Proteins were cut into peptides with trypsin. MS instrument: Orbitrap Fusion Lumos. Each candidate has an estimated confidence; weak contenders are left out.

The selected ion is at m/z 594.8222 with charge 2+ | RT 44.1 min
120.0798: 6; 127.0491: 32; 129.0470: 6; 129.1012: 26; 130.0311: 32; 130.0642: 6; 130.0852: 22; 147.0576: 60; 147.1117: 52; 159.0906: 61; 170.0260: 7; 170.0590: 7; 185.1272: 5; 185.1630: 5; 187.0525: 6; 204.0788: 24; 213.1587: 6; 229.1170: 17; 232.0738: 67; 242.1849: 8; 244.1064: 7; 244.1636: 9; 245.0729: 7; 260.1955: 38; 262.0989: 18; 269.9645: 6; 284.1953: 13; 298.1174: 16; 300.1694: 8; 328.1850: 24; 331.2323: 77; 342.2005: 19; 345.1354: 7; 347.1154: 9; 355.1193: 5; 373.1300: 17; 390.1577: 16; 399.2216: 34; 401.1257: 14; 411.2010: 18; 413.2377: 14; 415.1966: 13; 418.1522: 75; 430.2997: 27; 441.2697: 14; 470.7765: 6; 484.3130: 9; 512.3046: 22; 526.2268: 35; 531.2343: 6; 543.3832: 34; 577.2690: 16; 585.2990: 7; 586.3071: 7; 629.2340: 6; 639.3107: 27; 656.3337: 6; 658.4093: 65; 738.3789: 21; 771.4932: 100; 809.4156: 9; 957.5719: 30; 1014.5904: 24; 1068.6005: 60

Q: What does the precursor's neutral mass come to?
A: Take the m/z, subtract 1.00728, multiply what remains by 2, and you get 1187.630 Da.

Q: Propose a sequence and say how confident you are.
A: C[+71.0371]GWLDLVALK
P(correct): 0.90

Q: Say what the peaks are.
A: 147.1117 = y1+, 260.1955 = y2+, 331.2323 = y3+, 430.2997 = y4+, 543.3832 = y5+, 658.4093 = y6+, 771.4932 = y7+, 957.5719 = y8+, 1014.5904 = y9+, 232.0738 = b2+, 418.1522 = b3+, 531.2343 = b4+, 129.1012 = y1-H2O+, 130.0852 = y1-NH3+, 242.1849 = y2-H2O+, 470.7765 = y8-NH3++, 147.0576 = a1+, 204.0788 = a2+, 390.1577 = a3+, 586.3071 = precursor-NH3++, 185.1272 = internal AL, 185.1630 = internal LV-CO, 213.1587 = internal LV, 229.1170 = internal LD, 244.1064 = internal GW, 284.1953 = internal LVA, 300.1694 = internal WL, 328.1850 = internal DLV, 342.2005 = internal LDL, 399.2216 = internal DLVA, 415.1966 = internal WLD, 441.2697 = internal LDLV, 159.0906 = immonium W

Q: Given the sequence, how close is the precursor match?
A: The theoretical value, m/z 594.8259, yields a relative error of -6.2 ppm.

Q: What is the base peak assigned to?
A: mz=771.4932; ion=y7+; description=the last 7 residues (LDLVALK), charge 1+

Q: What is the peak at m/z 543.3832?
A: m/z 543.3832 = y5+; the last 5 residues (LVALK), charge 1+.